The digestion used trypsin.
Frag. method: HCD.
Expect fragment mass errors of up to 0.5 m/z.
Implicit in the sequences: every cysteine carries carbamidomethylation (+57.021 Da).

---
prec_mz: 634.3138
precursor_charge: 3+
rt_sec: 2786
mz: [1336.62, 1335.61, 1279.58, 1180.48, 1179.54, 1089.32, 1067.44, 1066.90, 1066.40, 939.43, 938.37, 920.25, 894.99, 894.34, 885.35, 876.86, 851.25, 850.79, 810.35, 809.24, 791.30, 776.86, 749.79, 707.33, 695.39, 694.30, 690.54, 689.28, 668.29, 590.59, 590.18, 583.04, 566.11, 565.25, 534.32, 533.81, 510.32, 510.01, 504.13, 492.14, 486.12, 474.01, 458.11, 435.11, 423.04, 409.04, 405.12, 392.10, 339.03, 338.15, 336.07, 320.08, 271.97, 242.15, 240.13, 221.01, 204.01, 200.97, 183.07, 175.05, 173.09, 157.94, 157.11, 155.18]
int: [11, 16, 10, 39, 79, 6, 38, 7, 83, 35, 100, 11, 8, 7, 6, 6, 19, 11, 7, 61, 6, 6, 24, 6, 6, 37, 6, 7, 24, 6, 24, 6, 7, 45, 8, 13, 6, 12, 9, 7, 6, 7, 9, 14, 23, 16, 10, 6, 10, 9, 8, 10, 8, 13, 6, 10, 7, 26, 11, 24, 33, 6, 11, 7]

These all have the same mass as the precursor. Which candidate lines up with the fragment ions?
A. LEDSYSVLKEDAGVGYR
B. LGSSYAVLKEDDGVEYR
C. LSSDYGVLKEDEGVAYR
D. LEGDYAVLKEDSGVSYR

Candidate C.

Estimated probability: 99%
Ion assignments: 157.11 is y(1)-H2O, 173.09 is a(2), 175.05 is y(1), 183.07 is b(2)-H2O, 200.97 is b(2), 320.08 is y(2)-H2O, 338.15 is y(2), 392.10 is y(3)-NH3, 405.12 is y(7)^2, 409.04 is y(3) or b(8)-H2O^2, 533.81 is y(9)^2, 565.25 is y(5), 590.18 is y(10)^2, 668.29 is y(12)^2, 694.30 is y(6), 695.39 is y(6) isotope, 749.79 is y(13)^2, 791.30 is y(7)-H2O, 809.24 is y(7), 810.35 is y(7) isotope, 851.25 is y(15)^2, 885.35 is y(16)-H2O^2, 894.34 is y(16)^2, 938.37 is y(8), 939.43 is y(8) isotope, 1066.40 is y(9), 1179.54 is y(10), 1180.48 is y(10) isotope, 1335.61 is y(12)